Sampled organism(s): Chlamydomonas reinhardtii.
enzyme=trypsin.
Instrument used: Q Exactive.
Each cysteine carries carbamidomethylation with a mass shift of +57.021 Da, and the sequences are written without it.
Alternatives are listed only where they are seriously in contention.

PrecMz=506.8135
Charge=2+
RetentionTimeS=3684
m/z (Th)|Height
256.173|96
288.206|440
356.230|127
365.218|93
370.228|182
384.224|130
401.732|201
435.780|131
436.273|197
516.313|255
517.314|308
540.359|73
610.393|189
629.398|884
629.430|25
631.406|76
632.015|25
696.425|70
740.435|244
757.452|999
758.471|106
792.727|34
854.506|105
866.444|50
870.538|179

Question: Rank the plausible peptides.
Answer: AALQLLDLR
Assignment confidence: 99%
Lower-ranked matches: none close

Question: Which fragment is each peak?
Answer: 288.21 [y2+]; 356.23 [a4+]; 370.23 [y6-H2O++]; 384.22 [b4+]; 435.78 [y7++]; 516.31 [y4+]; 610.39 [b6+]; 629.40 [y5+]; 740.44 [y6-NH3+]; 757.45 [y6+]; 870.54 [y7+]

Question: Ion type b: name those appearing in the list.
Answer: b4 and b6.

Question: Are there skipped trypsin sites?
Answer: None were missed.